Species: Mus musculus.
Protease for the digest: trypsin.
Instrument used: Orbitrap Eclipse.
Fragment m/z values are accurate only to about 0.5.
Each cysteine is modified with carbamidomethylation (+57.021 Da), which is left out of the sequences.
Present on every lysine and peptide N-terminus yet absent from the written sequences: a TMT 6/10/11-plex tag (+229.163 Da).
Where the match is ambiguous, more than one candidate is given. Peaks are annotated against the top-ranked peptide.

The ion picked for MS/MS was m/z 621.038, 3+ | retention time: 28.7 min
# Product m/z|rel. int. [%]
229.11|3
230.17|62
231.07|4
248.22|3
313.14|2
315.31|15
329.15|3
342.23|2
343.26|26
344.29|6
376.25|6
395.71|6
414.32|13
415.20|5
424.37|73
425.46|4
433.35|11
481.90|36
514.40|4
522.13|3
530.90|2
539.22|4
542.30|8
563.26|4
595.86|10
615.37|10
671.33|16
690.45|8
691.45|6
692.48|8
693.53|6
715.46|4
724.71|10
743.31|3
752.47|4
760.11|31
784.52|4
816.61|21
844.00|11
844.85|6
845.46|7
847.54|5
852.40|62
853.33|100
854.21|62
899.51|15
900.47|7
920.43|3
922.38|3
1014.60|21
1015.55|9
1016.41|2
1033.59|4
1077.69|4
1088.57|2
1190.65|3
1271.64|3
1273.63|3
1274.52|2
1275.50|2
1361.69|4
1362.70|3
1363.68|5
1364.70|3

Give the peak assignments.
a1 = 315.31, b1 = 343.26, y1 = 376.25, b2 = 414.32, b2+i = 415.20, y4^2 = 424.37, y2 = 433.35, y5^2 = 481.90, a3 = 514.40, b3 = 542.30, y7^2 = 595.86, parent-18^3 = 615.37, b4 = 671.33, y9^2 = 724.71, y10^2 = 760.11, b5 = 784.52, y4 = 847.54, b6 = 899.51, b6+i = 900.47, b7 = 1014.60, b7+i = 1015.55, y6 = 1077.69, y7 = 1190.65

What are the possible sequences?
LAQELDDGKGK (99%)

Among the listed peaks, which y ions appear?
y1, y2, y4, y5, y6, y7, y9 and y10.